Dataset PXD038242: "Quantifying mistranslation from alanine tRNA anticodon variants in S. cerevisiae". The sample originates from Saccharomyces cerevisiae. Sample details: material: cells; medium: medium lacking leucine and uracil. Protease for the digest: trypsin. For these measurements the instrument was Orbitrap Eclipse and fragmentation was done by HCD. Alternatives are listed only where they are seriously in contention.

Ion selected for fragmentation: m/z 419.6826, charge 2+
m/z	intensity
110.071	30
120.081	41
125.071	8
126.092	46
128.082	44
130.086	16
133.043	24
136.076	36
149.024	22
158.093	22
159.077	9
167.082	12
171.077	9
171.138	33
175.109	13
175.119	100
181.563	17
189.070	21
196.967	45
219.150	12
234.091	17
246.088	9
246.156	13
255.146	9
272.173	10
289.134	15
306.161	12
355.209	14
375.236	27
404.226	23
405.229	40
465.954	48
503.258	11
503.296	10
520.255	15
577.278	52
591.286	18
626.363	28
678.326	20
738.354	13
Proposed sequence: C(cam)TGDVMR
Confidence: secure
Mods: carbamidomethylation on C1 | Molecular formula: C31H55N11O12S2 | Calculated mass: 837.3473 Da | Precursor error: +4.0 ppm | Intensity explained: 33% | Bonds covered: 6 of 6 | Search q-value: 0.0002 | Protein: Translation initiation factor eIF2B subunit epsilon (GCD6, P32501) | Location: 114-120 | Order taken from the database: none
Ion assignments: y1 175.119 | y5 577.278 | y3 405.229 | a1 133.043 | y1-NH3 158.093 | y6 678.326 | a2 234.091 | y4 520.255 | y2-NH3 289.134 | y2 306.161